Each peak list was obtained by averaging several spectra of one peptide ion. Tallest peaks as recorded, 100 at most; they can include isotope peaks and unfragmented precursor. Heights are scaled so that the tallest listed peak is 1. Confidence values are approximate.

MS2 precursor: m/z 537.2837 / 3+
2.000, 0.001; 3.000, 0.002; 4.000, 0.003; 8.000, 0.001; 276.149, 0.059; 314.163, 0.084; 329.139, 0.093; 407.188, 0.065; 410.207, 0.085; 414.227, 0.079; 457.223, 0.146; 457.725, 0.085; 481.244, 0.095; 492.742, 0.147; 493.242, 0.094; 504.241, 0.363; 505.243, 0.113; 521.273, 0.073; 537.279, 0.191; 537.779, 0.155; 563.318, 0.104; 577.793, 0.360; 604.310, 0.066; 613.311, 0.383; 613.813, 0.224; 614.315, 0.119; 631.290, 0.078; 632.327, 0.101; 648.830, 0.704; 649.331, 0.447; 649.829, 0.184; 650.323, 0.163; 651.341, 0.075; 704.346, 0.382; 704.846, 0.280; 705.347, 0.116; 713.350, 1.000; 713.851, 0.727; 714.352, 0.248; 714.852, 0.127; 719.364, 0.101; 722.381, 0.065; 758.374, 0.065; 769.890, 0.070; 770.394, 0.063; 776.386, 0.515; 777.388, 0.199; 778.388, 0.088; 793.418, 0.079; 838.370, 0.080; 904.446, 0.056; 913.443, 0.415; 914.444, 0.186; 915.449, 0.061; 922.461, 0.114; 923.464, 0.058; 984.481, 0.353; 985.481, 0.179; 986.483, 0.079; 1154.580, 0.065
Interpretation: ALEAAGIAHGSKPMEK (very high)
Calculated monoisotopic mass: 1608.8294 Da
Share of listed intensity explained: 90%
Cleavages seen: 13 of 15
Peak identities:
m/z 276.149: y2
m/z 407.188: y3
m/z 504.241: y4
m/z 632.327: y5
m/z 719.364: y6
m/z 776.386: y7
m/z 913.443: y8
m/z 457.223: y8++
m/z 984.481: y9
m/z 492.742: y9++
m/z 1154.580: y11
m/z 577.793: y11++
m/z 613.311: y12++
m/z 648.830: y13++
m/z 713.350: y14++
m/z 769.890: y15++
m/z 314.163: b3
m/z 758.374: y7-H2O
m/z 604.310: y12-H2O++
m/z 704.346: y14-H2O++
m/z 537.279: prec+++
m/z 329.139: int(EAAG)
m/z 410.207: int(HGSK)
m/z 457.725: y8++ M+1
m/z 493.242: y9++ M+1
m/z 505.243: y4 M+1
m/z 613.813: y12++ M+1
m/z 614.315: y12++ M+2
m/z 649.331: y13++ M+1
m/z 649.829: y13++ M+2
m/z 650.323: y13++ M+3
m/z 704.846: y14-H2O++ M+1
m/z 705.347: y14-H2O++ M+2
m/z 713.851: y14++ M+1
m/z 714.352: y14++ M+2
m/z 714.852: y14++ M+3
m/z 770.394: y15++ M+1
m/z 777.388: y7 M+1
m/z 778.388: y7 M+2
m/z 914.444: y8 M+1
m/z 915.449: y8 M+2
m/z 985.481: y9 M+1
m/z 986.483: y9 M+2

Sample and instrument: The sample under study is from Zea mays. Fragmentation | CID.